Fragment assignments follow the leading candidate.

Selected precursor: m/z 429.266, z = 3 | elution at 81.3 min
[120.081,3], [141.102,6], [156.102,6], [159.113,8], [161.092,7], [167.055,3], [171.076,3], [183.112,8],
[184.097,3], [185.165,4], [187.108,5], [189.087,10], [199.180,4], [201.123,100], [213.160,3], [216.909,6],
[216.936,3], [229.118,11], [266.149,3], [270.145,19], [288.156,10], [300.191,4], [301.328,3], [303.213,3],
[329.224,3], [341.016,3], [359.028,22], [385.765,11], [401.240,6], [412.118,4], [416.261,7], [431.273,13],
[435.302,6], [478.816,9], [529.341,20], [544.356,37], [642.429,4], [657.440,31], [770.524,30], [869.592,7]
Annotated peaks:
303.213 → y2
431.273 → y3
544.356 → y4
657.440 → y5
329.224 → y5++
770.524 → y6
385.765 → y6++
869.592 → y7
435.302 → y7++
478.816 → y8++
529.341 → y9++
229.118 → b2
201.123 → a2
159.113 → SV-CO internal
161.092 → TS-CO internal
171.076 → TS-H2O internal
185.165 → VL-CO internal
187.108 → SV internal
189.087 → TS internal
213.160 → VL internal
270.145 → TSV-H2O internal
288.156 → TSV internal
300.191 → SVL internal
401.240 → LTSV internal
Possible peptides:
  DLTSVLILQRK (near certain, 99%)
Modifications: none
Chemical formula: C57H104N16O17
Theoretical neutral mass: 1284.7765 Da
Explained intensity: 80%
Bond coverage: 8 of 10
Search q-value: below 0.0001

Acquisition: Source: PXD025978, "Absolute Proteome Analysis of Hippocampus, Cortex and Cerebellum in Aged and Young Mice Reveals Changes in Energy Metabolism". The sample was obtained from Mus musculus. Label-free total protein approach proteomics comparing young (1 month) and aged (22 month) mouse brains. Hippocampus, frontal cortex and cerebellum from five animals per age group were analysed to assess age-related changes in energy metabolism and neurotransmission proteins. Experimental condition: strain: C57BL/10J; extract: SDS lysate, MED FASP LysC and trypsin digest. Digested with trypsin. How were the spectra acquired? On Q Exactive HF, using HCD.